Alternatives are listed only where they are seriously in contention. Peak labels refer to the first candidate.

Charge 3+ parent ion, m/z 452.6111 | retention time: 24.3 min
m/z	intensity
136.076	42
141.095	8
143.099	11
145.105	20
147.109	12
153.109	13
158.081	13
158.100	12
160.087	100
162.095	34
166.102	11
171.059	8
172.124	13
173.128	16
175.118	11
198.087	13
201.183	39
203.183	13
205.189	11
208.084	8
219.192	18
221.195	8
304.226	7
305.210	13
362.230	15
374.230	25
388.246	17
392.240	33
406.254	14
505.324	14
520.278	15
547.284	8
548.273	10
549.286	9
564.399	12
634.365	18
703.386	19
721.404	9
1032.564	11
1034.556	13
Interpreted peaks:
564.399	y2 +LK[iTRAQ8plex]
392.240	b1 +[iTRAQ8plex]-S
505.324	b2 +L
634.365	b3 +E
721.404	b4 +S
703.386	b4-H2O
305.210	tag ion
Sequence: [iTRAQ8plex]-SLESALK[iTRAQ8plex] (confident)
Modified residues: an iTRAQ 8-plex tag on the N-terminus and an iTRAQ 8-plex tag on K7 | Formula: C46[13C]14H106N14[15N]2O18 | Theoretical neutral mass: 1354.8281 Da | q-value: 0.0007

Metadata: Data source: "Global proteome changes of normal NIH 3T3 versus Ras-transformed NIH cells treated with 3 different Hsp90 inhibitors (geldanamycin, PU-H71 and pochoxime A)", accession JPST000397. Source organism: Mus musculus. Conditions of this sample: material: cultured fibroblast cells; time: 24 h treatment; medium: DMEM with 10% fetal bovine serum; mixed in run: normal NIH-3T3 and Ras-transformed NIH-3T3 cells treated with vehicle (DMSO), geldanamycin, PU-H71 or pochoxime A. Cleavage enzyme: trypsin. Instrument for these spectra: TripleTOF 5600.